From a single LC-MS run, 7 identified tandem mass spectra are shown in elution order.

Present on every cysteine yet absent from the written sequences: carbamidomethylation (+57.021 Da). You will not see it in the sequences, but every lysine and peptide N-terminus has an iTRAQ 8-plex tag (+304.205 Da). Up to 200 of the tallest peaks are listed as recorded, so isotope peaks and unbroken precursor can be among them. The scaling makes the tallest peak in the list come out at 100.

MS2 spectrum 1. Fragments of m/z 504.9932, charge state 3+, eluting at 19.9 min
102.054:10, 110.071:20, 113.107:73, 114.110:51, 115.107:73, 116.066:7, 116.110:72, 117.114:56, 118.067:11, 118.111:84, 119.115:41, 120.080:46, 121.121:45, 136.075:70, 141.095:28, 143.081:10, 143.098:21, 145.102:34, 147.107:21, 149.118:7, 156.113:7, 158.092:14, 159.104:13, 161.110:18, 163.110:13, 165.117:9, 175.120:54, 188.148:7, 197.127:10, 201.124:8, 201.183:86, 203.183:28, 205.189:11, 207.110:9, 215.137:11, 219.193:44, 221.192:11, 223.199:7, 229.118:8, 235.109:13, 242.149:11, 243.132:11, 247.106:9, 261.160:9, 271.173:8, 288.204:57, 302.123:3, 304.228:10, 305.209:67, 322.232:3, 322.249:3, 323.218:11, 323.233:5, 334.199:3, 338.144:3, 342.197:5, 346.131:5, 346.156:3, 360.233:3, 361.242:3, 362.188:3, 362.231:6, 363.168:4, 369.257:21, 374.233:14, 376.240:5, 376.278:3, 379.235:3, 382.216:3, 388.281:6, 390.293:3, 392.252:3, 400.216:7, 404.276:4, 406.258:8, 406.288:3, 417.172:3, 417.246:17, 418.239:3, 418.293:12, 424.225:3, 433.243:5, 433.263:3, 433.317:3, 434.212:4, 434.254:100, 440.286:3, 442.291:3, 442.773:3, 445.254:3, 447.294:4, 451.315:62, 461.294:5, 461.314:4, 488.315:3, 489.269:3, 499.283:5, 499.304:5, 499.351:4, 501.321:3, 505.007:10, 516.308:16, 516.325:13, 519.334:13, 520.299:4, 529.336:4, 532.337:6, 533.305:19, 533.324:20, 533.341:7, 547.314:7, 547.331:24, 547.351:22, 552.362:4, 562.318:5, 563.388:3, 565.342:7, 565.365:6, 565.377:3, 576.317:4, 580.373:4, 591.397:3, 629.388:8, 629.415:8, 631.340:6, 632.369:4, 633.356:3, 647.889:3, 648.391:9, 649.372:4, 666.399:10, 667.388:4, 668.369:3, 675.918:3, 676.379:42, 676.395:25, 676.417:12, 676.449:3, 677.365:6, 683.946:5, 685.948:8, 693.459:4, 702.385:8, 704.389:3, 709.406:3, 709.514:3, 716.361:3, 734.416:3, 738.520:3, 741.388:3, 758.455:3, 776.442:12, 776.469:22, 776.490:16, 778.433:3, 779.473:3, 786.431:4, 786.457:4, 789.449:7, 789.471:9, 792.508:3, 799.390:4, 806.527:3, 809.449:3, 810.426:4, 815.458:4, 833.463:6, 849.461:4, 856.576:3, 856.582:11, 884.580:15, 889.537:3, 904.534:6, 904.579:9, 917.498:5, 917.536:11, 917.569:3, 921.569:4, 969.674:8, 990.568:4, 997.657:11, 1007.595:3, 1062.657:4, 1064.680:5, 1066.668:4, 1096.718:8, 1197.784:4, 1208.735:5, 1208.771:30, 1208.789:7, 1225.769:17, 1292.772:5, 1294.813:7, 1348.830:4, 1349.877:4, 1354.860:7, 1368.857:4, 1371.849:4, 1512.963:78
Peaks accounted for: 175.120 is y(1), 288.204 is y(2), 417.246 is y(3), 516.308 is y(4), 629.388 is y(5), 776.469 is y(6), 369.257 is b(1)++, 884.580 is b(2), 997.657 is b(3), 1096.718 is b(4), 1225.769 is b(5), 158.092 is y(1)-NH3, 271.173 is y(2)-NH3, 400.216 is y(3)-NH3, 499.283 is y(4)-NH3, 758.455 is y(6)-H2O, 1208.735 is b(5)-NH3, 709.514 is a(1), 856.582 is a(2), 969.674 is a(3), 1512.963 is precursor, 102.054 is Imm-E, 305.209 is cleaved tag, 113.107 is tag reporter, 114.110 is tag reporter, 115.107 is tag reporter, 116.110 is tag reporter, 117.114 is tag reporter, 118.111 is tag reporter, 119.115 is tag reporter, 121.121 is tag reporter
Possible identities:
#1 KFLVELR (confident, 99%)
Cleavages seen: 6 of 6 | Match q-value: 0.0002 | Measured neutral mass: 1511.958 Da | Order not shown by the fragments: none

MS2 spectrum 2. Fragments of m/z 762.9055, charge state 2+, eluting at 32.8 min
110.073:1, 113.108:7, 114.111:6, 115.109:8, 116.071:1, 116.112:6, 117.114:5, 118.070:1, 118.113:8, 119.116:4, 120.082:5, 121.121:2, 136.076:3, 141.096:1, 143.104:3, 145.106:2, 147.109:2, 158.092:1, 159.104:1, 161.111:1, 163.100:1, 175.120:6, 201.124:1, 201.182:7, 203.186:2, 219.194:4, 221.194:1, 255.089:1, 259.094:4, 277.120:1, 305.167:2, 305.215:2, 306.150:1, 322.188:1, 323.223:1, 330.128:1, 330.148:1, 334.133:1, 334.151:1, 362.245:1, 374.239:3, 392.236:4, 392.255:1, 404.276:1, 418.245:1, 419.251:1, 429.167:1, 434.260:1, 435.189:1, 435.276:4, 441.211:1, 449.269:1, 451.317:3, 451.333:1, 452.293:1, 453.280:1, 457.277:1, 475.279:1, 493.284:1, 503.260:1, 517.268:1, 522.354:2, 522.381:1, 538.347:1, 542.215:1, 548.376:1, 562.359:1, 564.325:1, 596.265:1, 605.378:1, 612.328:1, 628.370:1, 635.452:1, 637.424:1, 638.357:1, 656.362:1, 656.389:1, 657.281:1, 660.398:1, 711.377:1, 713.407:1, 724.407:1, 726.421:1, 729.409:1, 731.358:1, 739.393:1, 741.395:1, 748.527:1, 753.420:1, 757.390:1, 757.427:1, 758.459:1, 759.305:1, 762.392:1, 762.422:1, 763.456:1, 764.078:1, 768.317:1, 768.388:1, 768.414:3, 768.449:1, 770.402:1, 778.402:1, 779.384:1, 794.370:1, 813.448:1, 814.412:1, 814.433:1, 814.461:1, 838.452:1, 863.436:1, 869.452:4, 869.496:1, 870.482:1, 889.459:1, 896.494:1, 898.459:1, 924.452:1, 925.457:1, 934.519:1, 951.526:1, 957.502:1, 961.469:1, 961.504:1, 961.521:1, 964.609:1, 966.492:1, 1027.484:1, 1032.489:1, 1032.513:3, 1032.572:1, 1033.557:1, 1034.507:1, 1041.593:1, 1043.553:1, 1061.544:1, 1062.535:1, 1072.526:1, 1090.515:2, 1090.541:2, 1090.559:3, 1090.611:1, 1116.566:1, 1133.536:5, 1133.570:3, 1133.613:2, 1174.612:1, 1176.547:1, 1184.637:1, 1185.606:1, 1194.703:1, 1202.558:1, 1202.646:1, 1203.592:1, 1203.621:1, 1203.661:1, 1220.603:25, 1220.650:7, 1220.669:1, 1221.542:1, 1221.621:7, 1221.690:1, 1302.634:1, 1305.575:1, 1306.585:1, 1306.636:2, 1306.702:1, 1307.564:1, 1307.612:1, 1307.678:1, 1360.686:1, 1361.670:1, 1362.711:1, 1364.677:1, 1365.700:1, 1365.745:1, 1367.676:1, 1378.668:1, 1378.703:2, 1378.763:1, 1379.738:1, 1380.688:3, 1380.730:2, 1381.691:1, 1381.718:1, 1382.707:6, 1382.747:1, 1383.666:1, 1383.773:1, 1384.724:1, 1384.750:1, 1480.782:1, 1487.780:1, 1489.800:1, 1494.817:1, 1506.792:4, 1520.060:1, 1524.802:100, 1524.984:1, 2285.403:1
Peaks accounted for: 175.120 is y(1), 322.188 is y(2), 435.276 is y(3), 564.325 is y(4), 711.377 is y(5), 768.414 is y(6), 869.452 is y(7), 1032.513 is y(8), 1133.570 is y(9), 493.284 is b(2), 656.362 is b(3), 814.412 is b(5), 961.504 is b(6), 1090.541 is b(7), 1203.621 is b(8), 158.092 is y(1)-NH3, 305.167 is y(2)-NH3, 418.245 is y(3)-NH3, 475.279 is b(2)-H2O, 638.357 is b(3)-H2O, 739.393 is b(4)-H2O, 1072.526 is b(7)-H2O, 1185.606 is b(8)-H2O, 628.370 is a(3), 1524.802 is precursor, 136.076 is Imm-Y, 305.215 is cleaved tag, 113.108 is tag reporter, 114.111 is tag reporter, 115.109 is tag reporter, 116.112 is tag reporter, 117.114 is tag reporter, 118.113 is tag reporter, 119.116 is tag reporter, 121.121 is tag reporter, 419.251 is y(3)-NH3 isotope
Possible identities:
#1 STYTGFELFR (probable, 90%)
Cleavages seen: 9 of 9 | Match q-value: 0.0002 | Measured neutral mass: 1523.796 Da | Order not shown by the fragments: none

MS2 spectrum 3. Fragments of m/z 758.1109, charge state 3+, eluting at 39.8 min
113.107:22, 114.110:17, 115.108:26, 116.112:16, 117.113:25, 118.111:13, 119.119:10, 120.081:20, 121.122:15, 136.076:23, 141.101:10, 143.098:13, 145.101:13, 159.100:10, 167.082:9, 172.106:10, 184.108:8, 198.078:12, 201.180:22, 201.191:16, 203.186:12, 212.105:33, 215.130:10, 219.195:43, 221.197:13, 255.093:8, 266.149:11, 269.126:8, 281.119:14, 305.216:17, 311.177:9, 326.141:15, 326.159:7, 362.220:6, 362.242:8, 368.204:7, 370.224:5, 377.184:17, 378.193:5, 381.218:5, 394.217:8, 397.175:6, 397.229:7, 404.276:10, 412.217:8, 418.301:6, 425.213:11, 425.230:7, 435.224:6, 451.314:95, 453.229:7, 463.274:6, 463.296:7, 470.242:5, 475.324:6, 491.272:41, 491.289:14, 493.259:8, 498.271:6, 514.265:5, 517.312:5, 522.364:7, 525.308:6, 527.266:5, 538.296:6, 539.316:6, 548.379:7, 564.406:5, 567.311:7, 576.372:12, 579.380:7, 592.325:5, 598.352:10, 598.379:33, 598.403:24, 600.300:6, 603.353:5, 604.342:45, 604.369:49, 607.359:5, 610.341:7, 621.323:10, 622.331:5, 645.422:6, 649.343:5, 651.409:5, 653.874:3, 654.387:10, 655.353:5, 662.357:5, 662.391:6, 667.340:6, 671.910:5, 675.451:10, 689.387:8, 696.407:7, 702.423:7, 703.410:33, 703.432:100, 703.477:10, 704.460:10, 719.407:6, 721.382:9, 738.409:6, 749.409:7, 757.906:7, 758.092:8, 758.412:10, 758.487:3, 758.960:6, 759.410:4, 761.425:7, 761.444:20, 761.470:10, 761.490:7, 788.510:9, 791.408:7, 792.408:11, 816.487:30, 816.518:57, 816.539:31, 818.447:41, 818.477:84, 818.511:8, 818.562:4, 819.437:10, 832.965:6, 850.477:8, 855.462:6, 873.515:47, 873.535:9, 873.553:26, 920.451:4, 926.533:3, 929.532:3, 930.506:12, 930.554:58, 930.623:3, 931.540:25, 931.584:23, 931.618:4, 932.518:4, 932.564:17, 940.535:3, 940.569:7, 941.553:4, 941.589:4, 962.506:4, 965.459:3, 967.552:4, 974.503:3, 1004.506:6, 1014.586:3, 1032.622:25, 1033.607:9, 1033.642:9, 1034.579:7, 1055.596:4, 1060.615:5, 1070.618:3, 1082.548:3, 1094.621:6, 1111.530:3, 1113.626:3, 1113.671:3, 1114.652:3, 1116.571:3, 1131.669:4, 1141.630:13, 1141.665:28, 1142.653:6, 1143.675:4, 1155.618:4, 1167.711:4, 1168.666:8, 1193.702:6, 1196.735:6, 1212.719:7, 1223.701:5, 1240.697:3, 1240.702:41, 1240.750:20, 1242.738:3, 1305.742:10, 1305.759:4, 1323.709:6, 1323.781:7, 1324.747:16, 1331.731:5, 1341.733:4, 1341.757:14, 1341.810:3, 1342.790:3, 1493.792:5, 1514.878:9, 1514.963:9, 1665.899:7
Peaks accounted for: 451.314 is y(1), 598.379 is y(2), 761.444 is y(3), 818.477 is y(4), 931.540 is y(5), 1032.622 is y(6), 1131.669 is y(7), 1342.790 is y(9), 491.272 is b(2), 604.369 is b(3), 703.432 is b(4), 816.518 is b(5), 873.535 is b(6), 930.554 is b(7), 1141.665 is b(9), 1240.702 is b(10), 1341.757 is b(11), 1014.586 is y(6)-H2O, 1113.671 is y(7)-H2O, 1114.652 is y(7)-NH3, 1223.701 is b(10)-NH3, 1323.781 is b(11)-H2O, 1324.747 is b(11)-NH3, 463.274 is a(2), 576.372 is a(3), 1212.719 is a(10), 184.108 is internal PN-CO, 212.105 is internal PN, 269.126 is internal GPN, 412.217 is internal PNVT, 435.224 is internal TLGY, 136.076 is Imm-Y, 113.107 is tag reporter, 114.110 is tag reporter, 115.108 is tag reporter, 116.112 is tag reporter, 117.113 is tag reporter, 118.111 is tag reporter, 119.119 is tag reporter, 121.122 is tag reporter
Possible identities:
#1 GEIVIGGPNVTLGYFK (confident, 99%)
Cleavages seen: 13 of 15 | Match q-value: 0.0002 | Measured neutral mass: 2271.311 Da | Order not shown by the fragments: G1-E2, P8-N9

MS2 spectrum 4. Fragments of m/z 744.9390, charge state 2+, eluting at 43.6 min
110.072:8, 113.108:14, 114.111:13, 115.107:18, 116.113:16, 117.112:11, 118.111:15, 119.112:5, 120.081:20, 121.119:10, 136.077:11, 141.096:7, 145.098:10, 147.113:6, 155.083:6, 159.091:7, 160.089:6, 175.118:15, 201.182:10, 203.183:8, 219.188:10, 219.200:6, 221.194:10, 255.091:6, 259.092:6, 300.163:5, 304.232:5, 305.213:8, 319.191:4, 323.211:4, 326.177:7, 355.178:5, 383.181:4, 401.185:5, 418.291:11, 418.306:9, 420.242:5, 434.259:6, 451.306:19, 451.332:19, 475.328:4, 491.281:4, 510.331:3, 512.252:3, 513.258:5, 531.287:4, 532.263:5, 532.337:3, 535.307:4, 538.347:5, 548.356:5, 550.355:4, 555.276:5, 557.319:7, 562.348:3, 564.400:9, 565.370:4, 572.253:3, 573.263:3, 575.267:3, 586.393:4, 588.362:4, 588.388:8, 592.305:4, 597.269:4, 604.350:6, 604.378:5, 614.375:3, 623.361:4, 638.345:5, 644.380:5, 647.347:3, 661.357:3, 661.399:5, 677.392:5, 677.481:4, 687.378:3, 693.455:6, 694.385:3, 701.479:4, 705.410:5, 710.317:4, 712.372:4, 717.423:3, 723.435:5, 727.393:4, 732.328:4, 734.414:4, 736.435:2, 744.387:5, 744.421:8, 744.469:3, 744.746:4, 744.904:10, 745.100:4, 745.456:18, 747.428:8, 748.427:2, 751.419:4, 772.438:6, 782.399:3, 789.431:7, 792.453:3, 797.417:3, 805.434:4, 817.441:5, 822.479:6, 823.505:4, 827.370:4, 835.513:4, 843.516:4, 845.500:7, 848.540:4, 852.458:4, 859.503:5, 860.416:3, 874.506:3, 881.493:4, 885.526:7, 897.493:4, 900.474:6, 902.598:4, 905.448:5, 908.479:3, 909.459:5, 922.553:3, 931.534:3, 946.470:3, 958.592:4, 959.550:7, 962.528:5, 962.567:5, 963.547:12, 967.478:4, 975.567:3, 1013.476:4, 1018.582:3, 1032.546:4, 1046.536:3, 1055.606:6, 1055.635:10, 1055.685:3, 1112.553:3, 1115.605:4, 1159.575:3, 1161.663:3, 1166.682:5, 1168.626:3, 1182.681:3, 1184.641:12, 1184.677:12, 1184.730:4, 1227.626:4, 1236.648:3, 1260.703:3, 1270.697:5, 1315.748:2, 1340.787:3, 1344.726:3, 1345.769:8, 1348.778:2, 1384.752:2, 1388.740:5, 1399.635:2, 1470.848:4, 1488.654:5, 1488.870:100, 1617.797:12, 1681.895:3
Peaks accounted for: 175.118 is y(1), 531.287 is y(4), 644.380 is y(5), 772.438 is y(6), 885.526 is y(7), 1055.635 is y(9), 434.259 is b(1), 491.281 is b(2), 845.500 is b(5), 958.592 is b(6), 401.185 is y(3)-NH3, 736.435 is precursor-NH3++, 305.213 is cleaved tag, 113.108 is tag reporter, 114.111 is tag reporter, 115.107 is tag reporter, 116.113 is tag reporter, 117.112 is tag reporter, 118.111 is tag reporter, 119.112 is tag reporter, 121.119 is tag reporter
Possible identities:
#1 EGLLQLLQDR (probable, 90%)
Cleavages seen: 7 of 9 | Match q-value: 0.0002 | Measured neutral mass: 1487.863 Da | Order not shown by the fragments: L7-D9
Another precursor seems to contribute: LPAWAESPIDFIHK (3+), giving 586.393 is b(3), 843.516 is b(5), 848.540 is y(4), 1384.752 is b(10)

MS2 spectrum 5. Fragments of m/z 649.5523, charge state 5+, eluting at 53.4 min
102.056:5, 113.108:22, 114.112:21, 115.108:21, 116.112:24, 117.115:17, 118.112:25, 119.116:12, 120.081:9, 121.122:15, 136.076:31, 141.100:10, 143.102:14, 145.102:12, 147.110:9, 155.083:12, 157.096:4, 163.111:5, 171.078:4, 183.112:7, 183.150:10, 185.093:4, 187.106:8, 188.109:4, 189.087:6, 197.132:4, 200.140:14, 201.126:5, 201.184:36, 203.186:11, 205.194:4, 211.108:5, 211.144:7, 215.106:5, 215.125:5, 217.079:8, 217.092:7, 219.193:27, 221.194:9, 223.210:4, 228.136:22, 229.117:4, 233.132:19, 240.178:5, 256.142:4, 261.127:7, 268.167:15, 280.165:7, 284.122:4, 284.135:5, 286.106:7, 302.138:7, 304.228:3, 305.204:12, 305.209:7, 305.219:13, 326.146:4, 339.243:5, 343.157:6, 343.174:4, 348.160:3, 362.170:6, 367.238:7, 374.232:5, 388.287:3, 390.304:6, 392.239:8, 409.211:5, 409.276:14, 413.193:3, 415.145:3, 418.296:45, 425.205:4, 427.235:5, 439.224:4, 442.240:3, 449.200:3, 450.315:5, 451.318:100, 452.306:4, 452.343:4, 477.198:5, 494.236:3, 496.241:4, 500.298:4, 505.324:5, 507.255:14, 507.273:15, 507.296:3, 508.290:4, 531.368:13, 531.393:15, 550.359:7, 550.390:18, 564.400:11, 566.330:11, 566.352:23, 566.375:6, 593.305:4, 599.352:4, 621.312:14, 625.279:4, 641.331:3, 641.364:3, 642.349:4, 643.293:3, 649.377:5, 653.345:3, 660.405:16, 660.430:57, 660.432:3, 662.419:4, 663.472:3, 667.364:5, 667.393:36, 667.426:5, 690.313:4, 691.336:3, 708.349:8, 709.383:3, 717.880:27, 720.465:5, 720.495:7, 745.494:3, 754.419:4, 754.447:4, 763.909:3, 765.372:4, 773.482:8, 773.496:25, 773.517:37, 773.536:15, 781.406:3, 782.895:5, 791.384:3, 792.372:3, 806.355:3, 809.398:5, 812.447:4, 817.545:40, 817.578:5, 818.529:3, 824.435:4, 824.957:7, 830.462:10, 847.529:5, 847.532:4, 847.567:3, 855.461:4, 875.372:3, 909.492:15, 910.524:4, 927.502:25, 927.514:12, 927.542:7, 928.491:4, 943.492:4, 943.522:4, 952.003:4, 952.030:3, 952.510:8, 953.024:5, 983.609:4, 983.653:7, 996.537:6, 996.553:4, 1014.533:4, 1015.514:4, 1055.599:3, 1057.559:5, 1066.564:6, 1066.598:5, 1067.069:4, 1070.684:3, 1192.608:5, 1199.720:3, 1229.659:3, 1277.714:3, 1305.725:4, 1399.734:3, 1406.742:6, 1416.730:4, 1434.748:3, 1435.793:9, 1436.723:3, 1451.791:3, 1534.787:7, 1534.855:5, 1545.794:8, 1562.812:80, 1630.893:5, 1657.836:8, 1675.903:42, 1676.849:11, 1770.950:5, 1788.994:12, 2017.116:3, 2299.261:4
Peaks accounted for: 451.318 is y(1), 566.352 is y(2), 667.393 is y(3), 830.462 is y(4), 927.514 is y(5), 1014.533 is y(6), 812.447 is y(18)+++, 392.239 is b(1), 507.273 is b(2), 621.312 is b(3), 708.349 is b(4), 809.398 is b(5), 1192.608 is b(8), 1305.725 is b(9), 1434.748 is b(10), 717.880 is b(10)++, 1562.812 is b(11), 1675.903 is b(12), 1788.994 is b(13), 952.003 is b(14)++, 909.492 is y(5)-H2O, 996.537 is y(6)-H2O, 691.336 is b(4)-NH3, 791.384 is b(5)-H2O, 792.372 is b(5)-NH3, 1416.730 is b(10)-H2O, 1545.794 is b(11)-NH3, 1770.950 is b(13)-H2O, 943.492 is b(14)-NH3++, 1057.559 is b(16)-NH3++, 2299.261 is b(18)-H2O, 781.406 is a(5), 1277.714 is a(9), 302.138 is internal DVS, 362.170 is internal PYT, 477.198 is internal PYTD, 102.056 is Imm-E, 136.076 is Imm-Y, 113.108 is tag reporter, 114.112 is tag reporter, 115.108 is tag reporter, 116.112 is tag reporter, 117.115 is tag reporter, 118.112 is tag reporter, 119.116 is tag reporter, 121.122 is tag reporter, 952.510 is b(14)++ isotope
Possible identities:
#1 SDNSTINRLEQLLNLDVSPYTDK (confident, 99%)
Cleavages seen: 18 of 22 | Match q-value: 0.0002 | Measured neutral mass: 3242.725 Da | Order not shown by the fragments: I6-R8, L15-V17

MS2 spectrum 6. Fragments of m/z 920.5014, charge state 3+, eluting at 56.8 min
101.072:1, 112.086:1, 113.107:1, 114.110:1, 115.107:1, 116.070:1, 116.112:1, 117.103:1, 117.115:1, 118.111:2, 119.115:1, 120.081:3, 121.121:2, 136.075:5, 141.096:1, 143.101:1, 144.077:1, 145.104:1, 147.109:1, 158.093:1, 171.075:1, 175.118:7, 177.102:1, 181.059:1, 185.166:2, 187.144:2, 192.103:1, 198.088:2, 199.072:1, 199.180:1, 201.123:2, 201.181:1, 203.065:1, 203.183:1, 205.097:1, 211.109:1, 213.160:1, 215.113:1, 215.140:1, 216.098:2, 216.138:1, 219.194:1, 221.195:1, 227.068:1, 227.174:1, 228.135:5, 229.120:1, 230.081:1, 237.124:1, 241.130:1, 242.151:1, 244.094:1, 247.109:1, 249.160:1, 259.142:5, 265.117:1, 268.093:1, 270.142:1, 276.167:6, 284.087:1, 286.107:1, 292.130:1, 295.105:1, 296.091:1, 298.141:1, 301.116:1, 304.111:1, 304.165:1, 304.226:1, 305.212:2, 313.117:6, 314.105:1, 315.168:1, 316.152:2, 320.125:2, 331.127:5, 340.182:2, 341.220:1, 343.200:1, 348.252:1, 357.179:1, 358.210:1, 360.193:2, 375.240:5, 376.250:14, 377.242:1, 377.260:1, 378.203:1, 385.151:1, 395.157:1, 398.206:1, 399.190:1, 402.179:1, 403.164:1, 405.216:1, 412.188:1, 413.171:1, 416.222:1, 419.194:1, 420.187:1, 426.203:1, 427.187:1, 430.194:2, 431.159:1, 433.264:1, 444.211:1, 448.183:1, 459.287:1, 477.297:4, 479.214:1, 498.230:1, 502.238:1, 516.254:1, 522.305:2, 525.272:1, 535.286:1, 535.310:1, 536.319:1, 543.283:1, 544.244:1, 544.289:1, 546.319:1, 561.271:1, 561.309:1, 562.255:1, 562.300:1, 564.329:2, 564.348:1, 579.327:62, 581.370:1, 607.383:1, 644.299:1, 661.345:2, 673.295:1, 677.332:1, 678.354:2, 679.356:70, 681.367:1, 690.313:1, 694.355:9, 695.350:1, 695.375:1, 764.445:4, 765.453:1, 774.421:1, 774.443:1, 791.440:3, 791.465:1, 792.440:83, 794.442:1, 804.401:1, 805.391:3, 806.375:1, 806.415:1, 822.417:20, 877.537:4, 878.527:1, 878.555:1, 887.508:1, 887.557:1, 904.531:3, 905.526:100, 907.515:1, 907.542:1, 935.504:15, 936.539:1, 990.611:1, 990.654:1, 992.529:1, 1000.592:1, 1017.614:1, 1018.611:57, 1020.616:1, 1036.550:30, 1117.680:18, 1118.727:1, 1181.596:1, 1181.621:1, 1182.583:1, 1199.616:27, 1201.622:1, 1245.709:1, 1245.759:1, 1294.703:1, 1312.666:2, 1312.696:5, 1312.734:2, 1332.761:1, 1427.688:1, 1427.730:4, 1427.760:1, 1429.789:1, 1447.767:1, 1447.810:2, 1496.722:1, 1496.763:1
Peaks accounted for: 175.118 is y(1), 276.167 is y(2), 375.240 is y(3), 522.305 is y(4), 579.327 is y(5), 694.355 is y(6), 822.417 is y(7), 935.504 is y(8), 1036.550 is y(9), 1199.616 is y(10), 1312.696 is y(11), 1427.730 is y(12), 376.250 is b(1), 477.297 is b(2), 564.329 is b(3), 679.356 is b(4), 792.440 is b(5), 905.526 is b(6), 1018.611 is b(7), 1117.680 is b(8), 1245.759 is b(9), 1332.761 is b(10), 1447.810 is b(11), 158.093 is y(1)-NH3, 259.142 is y(2)-NH3, 358.210 is y(3)-NH3, 561.309 is y(5)-H2O, 562.300 is y(5)-NH3, 677.332 is y(6)-NH3, 804.401 is y(7)-H2O, 805.391 is y(7)-NH3, 1181.596 is y(10)-H2O, 1182.583 is y(10)-NH3, 1294.703 is y(11)-H2O, 1496.722 is y(13)-H2O, 459.287 is b(2)-H2O, 546.319 is b(3)-H2O, 661.345 is b(4)-H2O, 774.443 is b(5)-H2O, 887.508 is b(6)-H2O, 1000.592 is b(7)-H2O, 1429.789 is b(11)-H2O, 348.252 is a(1), 764.445 is a(5), 877.537 is a(6), 990.611 is a(7), 177.102 is internal GF-CO, 185.166 is internal LV-CO, 187.144 is internal TL-CO, 198.088 is internal QS-H2O, 201.123 is internal VT, 203.065 is internal SD, 205.097 is internal GF, 213.160 is internal LV, 215.140 is internal TL, 216.098 is internal QS, 228.135 is internal VQ, 229.120 is internal DL, 237.124 is internal YT-CO, 242.151 is internal LQ, 244.094 is internal QD, 247.109 is internal YT-H2O, 265.117 is internal YT, 298.141 is internal SDL-H2O, 301.116 is internal QDG, 304.165 is internal GFV, 313.117 is internal QSD-H2O, 315.168 is internal VQS, 316.152 is internal SDL, 320.125 is internal DGF, 331.127 is internal QSD, 341.220 is internal LVQ, 343.200 is internal TLQ, 357.179 is internal LQD, 360.193 is internal LYT-H2O, 378.203 is internal LYT, 405.216 is internal GFVT, 419.194 is internal DGFV, 430.194 is internal VQSD, 444.211 is internal QSDL, 448.183 is internal QDGF, 479.214 is internal SDLY, 101.072 is Imm-Q, 112.086 is Imm-R-NH3, 136.075 is Imm-Y, 305.212 is cleaved tag, 113.107 is tag reporter, 114.110 is tag reporter, 115.107 is tag reporter, 116.112 is tag reporter, 117.103 is tag reporter, 117.115 is tag reporter, 118.111 is tag reporter, 119.115 is tag reporter, 121.121 is tag reporter, 765.453 is a(5) isotope
Possible identities:
#1 ATSDLLLVQSDLYTLQDGFVTR (confident, 99%)
Cleavages seen: 21 of 21 | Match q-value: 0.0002 | Measured neutral mass: 2758.482 Da | Order not shown by the fragments: none

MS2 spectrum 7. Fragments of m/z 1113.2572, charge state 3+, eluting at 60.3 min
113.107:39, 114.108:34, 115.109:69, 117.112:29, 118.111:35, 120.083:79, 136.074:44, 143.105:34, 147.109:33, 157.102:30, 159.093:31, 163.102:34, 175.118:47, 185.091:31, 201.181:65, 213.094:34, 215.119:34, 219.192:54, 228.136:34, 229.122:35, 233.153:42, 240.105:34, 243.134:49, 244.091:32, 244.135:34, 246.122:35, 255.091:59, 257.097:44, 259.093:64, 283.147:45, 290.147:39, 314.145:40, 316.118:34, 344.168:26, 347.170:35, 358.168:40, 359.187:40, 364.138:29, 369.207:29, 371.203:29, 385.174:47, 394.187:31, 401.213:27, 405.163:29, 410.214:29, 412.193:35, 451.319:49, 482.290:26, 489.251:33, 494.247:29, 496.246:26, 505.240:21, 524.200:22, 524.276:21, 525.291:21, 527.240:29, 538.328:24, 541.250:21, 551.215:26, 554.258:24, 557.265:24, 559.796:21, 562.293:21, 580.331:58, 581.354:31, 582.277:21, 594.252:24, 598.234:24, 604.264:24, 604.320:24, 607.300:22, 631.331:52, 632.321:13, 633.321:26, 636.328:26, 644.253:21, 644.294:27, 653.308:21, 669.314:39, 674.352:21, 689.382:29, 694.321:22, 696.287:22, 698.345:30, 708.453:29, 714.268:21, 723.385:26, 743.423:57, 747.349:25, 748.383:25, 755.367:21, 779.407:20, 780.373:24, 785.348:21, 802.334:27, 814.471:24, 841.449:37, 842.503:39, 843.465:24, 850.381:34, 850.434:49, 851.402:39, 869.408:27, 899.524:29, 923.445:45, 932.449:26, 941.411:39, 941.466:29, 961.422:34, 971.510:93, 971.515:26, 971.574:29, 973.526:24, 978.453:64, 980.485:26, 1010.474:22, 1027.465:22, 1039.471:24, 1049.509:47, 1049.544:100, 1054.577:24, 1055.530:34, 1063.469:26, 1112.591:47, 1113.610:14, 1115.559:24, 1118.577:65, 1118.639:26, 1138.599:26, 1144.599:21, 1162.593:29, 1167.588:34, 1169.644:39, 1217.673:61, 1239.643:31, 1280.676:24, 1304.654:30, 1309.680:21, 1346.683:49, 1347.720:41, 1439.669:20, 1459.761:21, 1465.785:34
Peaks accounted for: 175.118 is y(1), 482.290 is y(4), 698.345 is y(6), 1167.588 is y(10), 1280.676 is y(11), 1465.785 is y(13), 580.331 is b(3), 971.515 is b(6), 1118.577 is b(7), 1217.673 is b(8), 1346.683 is b(9), 1459.761 is b(10), 923.445 is y(8)-H2O, 1239.643 is y(22)-H2O++, 136.074 is Imm-Y, 113.107 is tag reporter, 114.108 is tag reporter, 115.109 is tag reporter, 117.112 is tag reporter, 118.111 is tag reporter
Possible identities:
#1 GFAYVEFVEIDAVQNALLLNESELHGR (probable, 90%)
Cleavages seen: 12 of 26 | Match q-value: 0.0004 | Measured neutral mass: 3336.750 Da | Order not shown by the fragments: G1-A3, Y4-E6, D11-Q14, N15-A16, L18-E21, S22-E23, L24-G26

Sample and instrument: The sample was prepared from Arachis hypogaea. Conditions of this sample: run type: fraction series; material: shell; extract: high-pH reversed-phase peptide fraction; itraq channels: mixed treatment conditions. The protein sample was treated with trypsin for digestion. Spectra from TripleTOF 5600.